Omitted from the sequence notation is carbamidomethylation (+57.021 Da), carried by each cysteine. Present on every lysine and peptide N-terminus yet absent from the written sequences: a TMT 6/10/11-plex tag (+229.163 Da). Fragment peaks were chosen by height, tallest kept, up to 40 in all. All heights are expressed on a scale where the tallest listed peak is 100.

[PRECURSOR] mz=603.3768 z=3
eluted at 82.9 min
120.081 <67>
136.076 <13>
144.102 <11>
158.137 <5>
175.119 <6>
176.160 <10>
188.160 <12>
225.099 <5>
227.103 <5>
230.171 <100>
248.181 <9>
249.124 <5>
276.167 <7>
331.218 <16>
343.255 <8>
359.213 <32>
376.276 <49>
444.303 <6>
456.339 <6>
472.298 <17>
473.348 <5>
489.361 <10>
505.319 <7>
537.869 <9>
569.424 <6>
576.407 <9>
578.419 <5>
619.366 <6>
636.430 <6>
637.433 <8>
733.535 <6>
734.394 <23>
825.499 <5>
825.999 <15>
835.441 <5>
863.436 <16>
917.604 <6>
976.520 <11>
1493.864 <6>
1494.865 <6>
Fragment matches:
mz,ion
120.081,F immonium
230.171,whole tag
331.218,a1
359.213,b1
376.276,y1
444.303,a2
472.298,b2
473.348,y4++
537.869,y5++
619.366,b3
733.535,y2
734.394,b4
835.441,a5
863.436,b5
976.520,b6
Match: ELFDELVKK, probability 0.99
Chemical formula: C76[13C]12H145N14[15N]3O22 | Calculated mass: 1807.1064 Da | Error: +1.2 ppm | Explained intensity: 66% | Species: Mus musculus | Residues the ladder does not order: none

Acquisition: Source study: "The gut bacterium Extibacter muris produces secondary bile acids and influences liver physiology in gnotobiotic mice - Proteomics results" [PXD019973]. The sample derives from Mus musculus. Sample conditions: material: liver. The protease here was trypsin. Run on Q Exactive HF.